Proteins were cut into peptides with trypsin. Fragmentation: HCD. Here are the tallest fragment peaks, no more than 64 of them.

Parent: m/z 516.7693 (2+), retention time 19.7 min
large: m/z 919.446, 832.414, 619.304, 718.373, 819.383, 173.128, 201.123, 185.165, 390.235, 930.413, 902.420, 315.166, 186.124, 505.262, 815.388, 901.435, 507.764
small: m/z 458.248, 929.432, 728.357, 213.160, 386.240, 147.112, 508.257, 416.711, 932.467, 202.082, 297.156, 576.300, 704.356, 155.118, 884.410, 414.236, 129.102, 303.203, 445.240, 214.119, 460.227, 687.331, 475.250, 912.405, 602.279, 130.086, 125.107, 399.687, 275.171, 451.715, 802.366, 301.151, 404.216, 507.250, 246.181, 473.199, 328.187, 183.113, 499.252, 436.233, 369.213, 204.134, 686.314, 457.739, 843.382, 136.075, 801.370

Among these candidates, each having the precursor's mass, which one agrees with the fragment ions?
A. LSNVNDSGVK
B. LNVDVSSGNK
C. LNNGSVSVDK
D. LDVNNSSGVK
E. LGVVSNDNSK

A
How many b and y ions match? 14 for A, 3 for B, 3 for C, 7 for D and 3 for E.

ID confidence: 99%
Fragment assignments: 147.112 -> y1, 246.181 -> y2, 303.203 -> y3, 390.235 -> y4, 505.262 -> y5, 619.304 -> y6, 718.373 -> y7, 832.414 -> y8, 416.711 -> y8(2+), 919.446 -> y9, 460.227 -> y9(2+), 201.123 -> b2, 315.166 -> b3, 414.236 -> b4, 129.102 -> y1-18, 130.086 -> y1-17, 602.279 -> y6-17, 301.151 -> y6-18(2+), 815.388 -> y8-17, 901.435 -> y9-18, 902.420 -> y9-17, 451.715 -> y9-17(2+), 183.113 -> b2-18, 297.156 -> b3-18, 173.128 -> a2, 386.240 -> a4, 507.764 -> p-18(2+), 508.257 -> p-17(2+), 186.124 -> int(NV-28), 202.082 -> int(SN), 214.119 -> int(NV)
Another precursor seems to contribute: VLDQTAEAGK, 2+, precursor 516.27. Ions: 204.134 -> y2, 213.160 -> b2, 275.171 -> y3, 328.187 -> b3, 404.216 -> y4, 475.250 -> y5, 576.300 -> y6, 704.356 -> y7, 819.383 -> y8, 932.467 -> y9